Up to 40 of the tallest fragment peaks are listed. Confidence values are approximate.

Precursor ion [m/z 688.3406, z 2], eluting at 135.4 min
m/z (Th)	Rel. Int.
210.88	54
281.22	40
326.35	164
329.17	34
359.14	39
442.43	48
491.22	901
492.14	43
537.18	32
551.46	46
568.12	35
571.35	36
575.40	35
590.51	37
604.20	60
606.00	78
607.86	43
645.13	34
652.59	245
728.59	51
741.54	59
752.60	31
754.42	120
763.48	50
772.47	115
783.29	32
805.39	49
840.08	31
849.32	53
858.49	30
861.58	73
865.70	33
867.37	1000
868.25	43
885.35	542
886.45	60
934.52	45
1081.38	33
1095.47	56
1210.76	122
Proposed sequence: [Acetyl]-SAQIENSIPLDF
How sure: 99%
Modified residues: acetylation on the N-terminus
Elemental formula: C61H94N14O22
Calculated monoisotopic mass: 1374.6667 Da
Mass error: -0.0 ppm
Bonds covered: 7 of 11
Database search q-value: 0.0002
Protein match: Ribosome biogenesis regulatory protein homolog (SPBC29A3.16, O59678)
Species: Schizosaccharomyces pombe
Order not fixed by the main ion series: S1-Q3, N6-S7, P9-L10
Fragment annotation:
y2	281.22
y4	491.22
y5	604.20
y7	805.39
y8	934.52
b3	329.17
b5	571.35
b7	772.47
b8	885.35
b10	1095.47
b11	1210.76
b7-H2O	754.42
b8-H2O	867.37
y4 13C	492.14
b8 13C	886.45

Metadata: The sample analysed here came from Schizosaccharomyces pombe OY26. Sample details: strain: oy26; material: whole cell lysate; extract: in-gel digest with AspN. Enzyme used for proteolysis: Asp-N. Spectra were recorded on LTQ Orbitrap Elite using CID fragmentation. MS2 resolution: low (0.5 m/z tolerance).